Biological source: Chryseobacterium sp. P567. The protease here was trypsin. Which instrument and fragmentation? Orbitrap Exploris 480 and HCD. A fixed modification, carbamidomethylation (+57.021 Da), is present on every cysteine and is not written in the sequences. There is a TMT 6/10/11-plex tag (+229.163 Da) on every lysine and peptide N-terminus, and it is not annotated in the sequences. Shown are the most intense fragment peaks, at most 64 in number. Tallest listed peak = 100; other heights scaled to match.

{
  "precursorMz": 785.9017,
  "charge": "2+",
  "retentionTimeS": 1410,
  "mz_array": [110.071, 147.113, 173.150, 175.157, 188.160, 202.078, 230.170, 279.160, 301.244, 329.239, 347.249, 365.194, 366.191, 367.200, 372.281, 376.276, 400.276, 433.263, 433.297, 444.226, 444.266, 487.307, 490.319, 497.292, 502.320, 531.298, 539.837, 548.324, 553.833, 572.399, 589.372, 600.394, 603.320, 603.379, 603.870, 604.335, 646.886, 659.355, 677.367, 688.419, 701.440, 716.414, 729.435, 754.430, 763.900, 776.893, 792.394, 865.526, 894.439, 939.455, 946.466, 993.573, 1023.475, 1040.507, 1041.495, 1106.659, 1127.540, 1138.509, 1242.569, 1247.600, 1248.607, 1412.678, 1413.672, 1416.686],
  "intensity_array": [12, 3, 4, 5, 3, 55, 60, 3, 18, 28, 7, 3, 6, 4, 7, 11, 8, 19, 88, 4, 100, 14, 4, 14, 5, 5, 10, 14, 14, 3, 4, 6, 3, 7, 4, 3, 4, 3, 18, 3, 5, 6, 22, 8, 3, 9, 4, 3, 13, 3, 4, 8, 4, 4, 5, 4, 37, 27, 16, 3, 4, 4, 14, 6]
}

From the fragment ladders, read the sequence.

The precursor's neutral mass is 1569.789 Da, given m/z 785.9017 and charge 2+.

Series: y; read from: C-terminus; start: water plus a proton (19.018):
y1 376.276: +357.258 = K(+229.16)
y2 433.297: +57.021 = G
y3 548.324: +115.027 = a mass that would fit D
y4 677.367: +129.043 = E
y5 792.394: +115.027 = D
y6 939.455: +147.061 = F
y7 1040.507: +101.052 = T
y8 1127.540: +87.033 = S
y9 1242.569: +115.029 = a mass that would fit D
Interval from the last y ion to the full peptide (MH+): 328.23 = V with the terminal +229.16

b series, read from the N-terminus, starting from a proton (1.007):
b1 329.239: +328.232 = V with the terminal +229.16
b2 444.266: +115.027 = a mass that would fit D
b3 531.298: +87.032 = S
b? 894.439: +363.141 = an unresolved gap
b? 1023.475: +129.036 = E
b? 1138.509: +115.034 = a mass that would fit D
Beyond the last b ion, up to the whole peptide (MH+, less water): 414.28 = a gap consistent with G + K(+229.16)

These singly charged ions give only part of the sequence: V{115.027}STFDE{115.034}GK.

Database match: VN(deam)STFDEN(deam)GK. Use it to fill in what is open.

N(deam) weighs 115.027, for the gap of 115.027.
N(deam) weighs 115.027, for the gap of 115.034.
Calculated mass 1569.793 Da; observed 1569.789 Da.

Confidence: 0.99
Peak assignments: cleaved tag at 230.170 | a_1 at 301.244 | b_1 at 329.239 | y_1 at 376.276 | y_2 at 433.297 | b_2 at 444.266 | b_3 at 531.298 | y_3 at 548.324 | y_4-H2O at 659.355 | y_4 at 677.367 | precursor-H2O 2+ at 776.893 | y_5 at 792.394 | b_6 at 894.439 | y_6 at 939.455 | b_7 at 1023.475 | y_7 at 1040.507 | y_8 at 1127.540 | b_8 at 1138.509 | y_9 at 1242.569